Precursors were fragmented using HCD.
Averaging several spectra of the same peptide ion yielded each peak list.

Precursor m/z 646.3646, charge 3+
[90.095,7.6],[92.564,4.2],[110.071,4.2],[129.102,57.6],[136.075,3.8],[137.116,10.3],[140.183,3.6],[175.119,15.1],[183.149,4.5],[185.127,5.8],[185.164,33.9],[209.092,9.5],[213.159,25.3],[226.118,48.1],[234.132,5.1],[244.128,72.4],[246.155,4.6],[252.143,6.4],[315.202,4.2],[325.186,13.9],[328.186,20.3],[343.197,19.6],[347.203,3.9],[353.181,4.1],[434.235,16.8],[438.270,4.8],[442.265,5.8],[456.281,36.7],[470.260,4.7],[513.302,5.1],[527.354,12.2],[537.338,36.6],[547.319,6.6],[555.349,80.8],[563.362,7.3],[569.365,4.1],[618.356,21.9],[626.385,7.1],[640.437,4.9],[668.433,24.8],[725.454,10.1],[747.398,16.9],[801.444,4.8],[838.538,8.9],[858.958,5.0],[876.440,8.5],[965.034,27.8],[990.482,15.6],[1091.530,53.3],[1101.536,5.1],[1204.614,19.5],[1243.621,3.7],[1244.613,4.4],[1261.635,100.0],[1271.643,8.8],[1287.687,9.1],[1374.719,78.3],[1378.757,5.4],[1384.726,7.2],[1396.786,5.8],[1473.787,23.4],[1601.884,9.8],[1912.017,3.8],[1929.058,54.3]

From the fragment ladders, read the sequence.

For precursor m/z 646.3646 and charge 3+: neutral mass 1936.072 Da.

The y series goes from the C-terminus, and its starting value is water plus a proton (19.018):
y1 175.119: +156.101 = R
y2 246.155: +71.036 = A
y3 347.203: +101.048 = T
y4 434.235: +87.032 = S
y5 547.319: +113.084 = L/I
y6 618.356: +71.037 = A
y7 747.398: +129.042 = E
y8 876.440: +129.042 = E
y9 990.482: +114.042 = N
y10 1091.530: +101.048 = T
y11 1204.614: +113.084 = L/I
y12 1261.635: +57.021 = G
y13 1374.719: +113.084 = L/I
y14 1473.787: +99.068 = V
Step from the final y ion to the whole peptide (MH+): 463.29 = a gap that this step does not resolve

b series, N-terminal end first, starting from the mass of a proton (1.007):
b2 213.159: +212.152 = a gap, perhaps L/I + V
b3 328.186: +115.027 = D
b? 563.362: +235.176 = a gap that this step does not resolve

From b 328.186, y 1473.787 and the neutral mass: 136.11 = K(+8.01)

What the steps support is [212.152]DK[Label:13C(6)15N(2)]VLGLTNEEALSTAR; they leave the rest open. Each L may be isoleucine.

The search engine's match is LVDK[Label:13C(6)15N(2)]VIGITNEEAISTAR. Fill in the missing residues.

The gap of 212.152 is LV, calculated 212.152.
The peptide's calculated mass is 1936.072 Da.

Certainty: almost certain, 99%
Ion assignments: y1 175.119 | y2 246.155 | y3 347.203 | y4 434.235 | y5 547.319 | y6 618.356 | y7 747.398 | y8 876.440 | y9 990.482 | y10 1091.530 | y11 1204.614 | y12 1261.635 | y13 1374.719 | y14 1473.787 | b2 213.159 | b3 328.186 | b5 563.362 | y12-H2O 1243.621 | y12-NH3 1244.613 | a2 185.164 | int. AI 185.127 | int. DK[Label:13C(6)15N(2)] 252.143